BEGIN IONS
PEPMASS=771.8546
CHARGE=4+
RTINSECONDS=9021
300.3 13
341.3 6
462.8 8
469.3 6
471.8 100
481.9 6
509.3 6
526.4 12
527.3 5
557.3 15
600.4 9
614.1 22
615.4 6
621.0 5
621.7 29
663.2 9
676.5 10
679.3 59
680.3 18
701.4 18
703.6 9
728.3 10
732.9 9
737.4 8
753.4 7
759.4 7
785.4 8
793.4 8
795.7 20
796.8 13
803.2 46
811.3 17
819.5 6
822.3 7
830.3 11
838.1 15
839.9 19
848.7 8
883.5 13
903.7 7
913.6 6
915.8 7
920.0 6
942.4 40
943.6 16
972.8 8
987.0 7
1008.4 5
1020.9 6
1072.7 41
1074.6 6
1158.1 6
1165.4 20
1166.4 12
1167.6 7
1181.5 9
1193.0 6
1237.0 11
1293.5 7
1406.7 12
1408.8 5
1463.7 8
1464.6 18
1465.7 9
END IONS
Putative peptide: GLP[Oxidation]GP[Oxidation]PGAP[Oxidation]GPQGFQGPPGEP[Oxidation]GEP[Oxidation]GASGPMGPR
How sure: 15%
Runners-up: GLPGP[Oxidation]P[Oxidation]GAP[Oxidation]GPQGFQGPPGEP[Oxidation]GEP[Oxidation]GASGPMGPR (10%); GLP[Oxidation]GPPGAP[Oxidation]GP[Oxidation]QGFQGPPGEP[Oxidation]GEP[Oxidation]GASGPMGPR (10%); GLPGPP[Oxidation]GAP[Oxidation]GP[Oxidation]QGFQGPPGEP[Oxidation]GEP[Oxidation]GASGPMGPR (5%)
Localization is not certain.
Measured neutral mass: 3083.389 Da
Identified fragments (best match):
341.3	b_4
471.8	y_10²⁺
557.3	y_5
614.1	y_6
679.3	b_8
680.3	b_8 M+1
701.4	y_7
811.3	y_17²⁺ or y_9-H2O
839.9	y_18²⁺
913.6	b_20-H2O²⁺
942.4	y_10
1074.6	b_12
1406.7	b_15
1463.7	b_16

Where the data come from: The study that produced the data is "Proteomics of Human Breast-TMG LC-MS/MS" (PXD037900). Proteolysis: trypsin. The peptide ions were fragmented by CID. Fragment m/z values are accurate only to about 0.5.